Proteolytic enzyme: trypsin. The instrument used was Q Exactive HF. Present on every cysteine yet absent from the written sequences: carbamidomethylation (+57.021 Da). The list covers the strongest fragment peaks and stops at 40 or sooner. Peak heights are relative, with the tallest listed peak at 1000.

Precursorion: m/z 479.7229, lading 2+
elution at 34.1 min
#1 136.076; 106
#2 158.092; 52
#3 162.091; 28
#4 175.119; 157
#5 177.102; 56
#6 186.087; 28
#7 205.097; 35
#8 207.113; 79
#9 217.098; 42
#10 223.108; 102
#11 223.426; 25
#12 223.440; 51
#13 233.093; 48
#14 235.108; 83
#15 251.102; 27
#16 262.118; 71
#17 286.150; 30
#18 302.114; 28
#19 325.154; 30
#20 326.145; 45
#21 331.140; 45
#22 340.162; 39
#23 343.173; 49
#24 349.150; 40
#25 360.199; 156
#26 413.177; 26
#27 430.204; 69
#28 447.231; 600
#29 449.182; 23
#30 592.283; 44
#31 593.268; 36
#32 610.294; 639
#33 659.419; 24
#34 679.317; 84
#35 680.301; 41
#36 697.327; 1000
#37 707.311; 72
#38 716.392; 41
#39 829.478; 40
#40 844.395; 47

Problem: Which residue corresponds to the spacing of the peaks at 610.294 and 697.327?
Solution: Subtraction gives 87.033, which matches the residue mass of serine (S) (87.032).

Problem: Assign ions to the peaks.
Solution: {"y6": 697.327, "y5": 610.294, "y4": 447.231, "y1": 175.119, "y3": 360.199, "imm(Y)": 136.076, "internal-SY-28": 223.108, "y6-18": 679.317, "internal-FS": 235.108, "internal-FS-28": 207.113, "b3": 262.118, "y4-17": 430.204, "internal-GF-28": 177.102, "y1-17": 158.092, "y3-17": 343.173, "internal-SY-18": 233.093, "y7": 844.395, "b4-18": 331.140, "y5-18": 592.283, "internal-FS-18": 217.098, "y6-17": 680.301, "b4": 349.150, "y6-18^2+": 340.162, "y5-17": 593.268, "internal-GF": 205.097, "y2-17": 286.150, "internal-GQ": 186.087, "internal-SY": 251.102}

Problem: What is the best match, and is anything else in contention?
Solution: GGFSYSGQR
Posterior probability: 99%

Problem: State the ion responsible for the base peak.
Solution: At m/z 697.327 the ion is y6, which denotes the last 6 residues (SYSGQR), charge 1+.

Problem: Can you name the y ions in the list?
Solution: y1, y3, y4, y5, y6 and y7.

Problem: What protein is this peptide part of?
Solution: NADP-dependent glyceraldehyde-3-phosphate dehydrogenase (KK1_038102, A0A151RDE3), residues 290 to 298; it is shared, with other genes numbering 1.